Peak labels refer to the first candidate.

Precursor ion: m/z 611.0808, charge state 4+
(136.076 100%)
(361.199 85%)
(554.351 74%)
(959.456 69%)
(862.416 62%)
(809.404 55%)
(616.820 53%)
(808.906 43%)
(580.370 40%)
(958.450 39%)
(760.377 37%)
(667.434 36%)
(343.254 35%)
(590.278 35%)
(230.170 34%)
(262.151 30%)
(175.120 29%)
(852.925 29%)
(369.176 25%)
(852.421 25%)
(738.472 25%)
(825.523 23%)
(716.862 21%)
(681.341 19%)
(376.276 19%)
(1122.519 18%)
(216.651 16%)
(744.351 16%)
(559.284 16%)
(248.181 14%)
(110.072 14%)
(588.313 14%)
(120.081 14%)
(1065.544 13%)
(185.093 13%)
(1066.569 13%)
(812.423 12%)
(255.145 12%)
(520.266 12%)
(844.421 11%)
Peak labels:
- y1 +R, 175.120
- y11 2+, 588.313
- y12 2+ +G, 616.820
- y13 2+ +E, 681.341
- y14 2+ +A, 716.862
- y15 2+ +S, 760.377
- y16 2+ +P, 808.906
- y17 2+ +S, 852.421
- b1 +(tmt)-L, 343.254
- b3 +PN, 554.351
- b4 +L, 667.434
- b5 +A, 738.472
- y2-NH3, 255.145
- whole tag, 230.170
- y16 2+ 13C, 809.404
- y17 2+ 13C, 852.925
Best hit: (tmt)-LPNLASPSAEGPPRPC(cam)PGAAPR
Match confidence: secure, 99%
Calculated mass: 2440.2848 Da | Intensity explained: 43% | Bond coverage: 11 of 21 | From protein: Target of myb1 homolog (Chicken) (Tom1, Q5XI21) | Organism: Rattus norvegicus | Measured neutral mass: 2440.294 Da | Stretches of unproven order: P2-N3, P12-P21

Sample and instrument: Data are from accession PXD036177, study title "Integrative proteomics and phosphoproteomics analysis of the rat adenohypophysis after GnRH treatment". Sample from Rattus norvegicus. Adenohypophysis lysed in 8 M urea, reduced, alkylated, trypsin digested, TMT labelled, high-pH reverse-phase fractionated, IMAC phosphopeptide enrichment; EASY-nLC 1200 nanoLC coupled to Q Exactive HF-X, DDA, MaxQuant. Experimental condition: material: adenohypophysis; multiplexed conditions: negative control and GnRH (gonadorelin) treated. Protease used: trypsin. MS/MS fragmentation: HCD.